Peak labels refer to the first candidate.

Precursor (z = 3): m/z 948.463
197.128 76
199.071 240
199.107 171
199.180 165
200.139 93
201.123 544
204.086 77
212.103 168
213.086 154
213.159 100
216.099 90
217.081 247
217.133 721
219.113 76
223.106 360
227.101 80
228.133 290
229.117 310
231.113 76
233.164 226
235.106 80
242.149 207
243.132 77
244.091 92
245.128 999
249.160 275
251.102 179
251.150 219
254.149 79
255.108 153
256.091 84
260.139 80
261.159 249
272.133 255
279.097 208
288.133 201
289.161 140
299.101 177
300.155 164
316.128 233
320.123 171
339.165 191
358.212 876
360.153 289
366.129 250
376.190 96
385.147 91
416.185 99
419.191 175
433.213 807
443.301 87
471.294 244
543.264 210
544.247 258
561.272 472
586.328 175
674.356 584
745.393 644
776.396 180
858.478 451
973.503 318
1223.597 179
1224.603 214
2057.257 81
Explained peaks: y2 = 289.16, y3 = 376.19, y4 = 433.21, y5 = 561.27, y6 = 674.36, y7 = 745.39, y8 = 858.48, y9 = 973.50, y11 = 1223.60, b4 = 419.19, b7 = 776.40, y2-NH3 = 272.13, y4-NH3 = 416.19, y5-H2O = 543.26, y5-NH3 = 544.25, internal-DLA = 300.16, internal-GFD = 320.12, internal-PFL = 358.21, internal-FDP = 360.15, internal-SYD = 366.13, internal-PFLL = 471.29, y11 isotope = 1224.60
ID: VGFDPFLLSIDTWESYDLALQGSNR 90%
Mods: none; Chemical formula: C130H191N31O41; Monoisotopic mass: 2842.3814 Da; Cleavages seen: 11 of 24; Taxon: Homo sapiens; Measured neutral mass: 2842.367 Da

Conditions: The analysed material came from Homo sapiens. The study asks whether protein cargo in exosomes stays ubiquitylated, by profiling the proteome and ubiquitylation sites of human urinary exosomes. Exosome proteins were fractionated and analysed as a total proteome. Ubiquitin-remnant peptides were enriched by immunoprecipitation to map ubiquitylation sites and linkage types. Conditions of this sample: material: urinary exosomes. The digestion used trypsin. Method used for fragmentation: HCD.